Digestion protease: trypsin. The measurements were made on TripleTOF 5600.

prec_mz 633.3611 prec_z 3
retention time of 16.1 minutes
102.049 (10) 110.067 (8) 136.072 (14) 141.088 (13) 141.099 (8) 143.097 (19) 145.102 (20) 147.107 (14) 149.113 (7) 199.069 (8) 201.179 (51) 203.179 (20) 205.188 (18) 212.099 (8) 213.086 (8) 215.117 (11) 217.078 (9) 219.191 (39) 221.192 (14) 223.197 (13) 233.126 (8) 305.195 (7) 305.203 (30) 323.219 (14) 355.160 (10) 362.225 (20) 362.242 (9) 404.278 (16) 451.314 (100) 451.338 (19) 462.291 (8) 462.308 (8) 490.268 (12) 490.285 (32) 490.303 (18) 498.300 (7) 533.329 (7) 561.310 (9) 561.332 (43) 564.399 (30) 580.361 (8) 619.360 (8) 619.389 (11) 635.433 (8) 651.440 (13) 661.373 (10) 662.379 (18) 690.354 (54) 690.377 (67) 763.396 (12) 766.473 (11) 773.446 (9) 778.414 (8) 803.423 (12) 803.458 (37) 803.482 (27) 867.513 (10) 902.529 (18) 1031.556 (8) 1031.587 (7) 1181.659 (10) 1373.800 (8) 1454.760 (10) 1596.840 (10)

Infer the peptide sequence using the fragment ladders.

At charge 3+, a precursor m/z of 633.3611 gives a neutral mass of 1897.061 Da.

y ions in order from the C-terminus, measured from water plus a proton (19.018):
y1 451.314: +432.296 = K(+304.21)
y2 564.399: +113.085 = L/I
y3 651.440: +87.041 = S
y4 766.473: +115.033 = D
y5 867.513: +101.040 = T
Last y ion to MH+: 1030.56 = residues not identified by this step

b ladder, starting at 1.007 for a proton, read from the N-terminus:
b2 490.285: +489.278 = a gap consistent with A + N, or G + Q, after taking off the terminal +304.21
b3 561.332: +71.047 = A
b4 690.377: +129.045 = E
b5 803.458: +113.081 = L/I
b6 902.529: +99.071 = V
b7 1031.556: +129.027 = E

Combined: <489.278>AELVETDSLK[+304.2054]. These steps give only the mass of each gap. Each L may be isoleucine.

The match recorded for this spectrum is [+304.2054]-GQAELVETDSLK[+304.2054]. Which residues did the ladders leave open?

The gap of 489.278 is [+304.2054]-GQ, calculated 489.285.
Its calculated mass is 1897.062 Da, and the precursor gives 1897.061.

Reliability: 0.99
Annotated peaks: 451.314 y1, 462.291 a2, 490.268 y6-NH3^2+, 490.285 b2, 533.329 a3, 561.332 b3, 564.399 y2, 651.440 y3, 662.379 a4, 690.377 b4, 766.473 y4, 803.458 b5, 867.513 y5, 902.529 b6, 1031.556 b7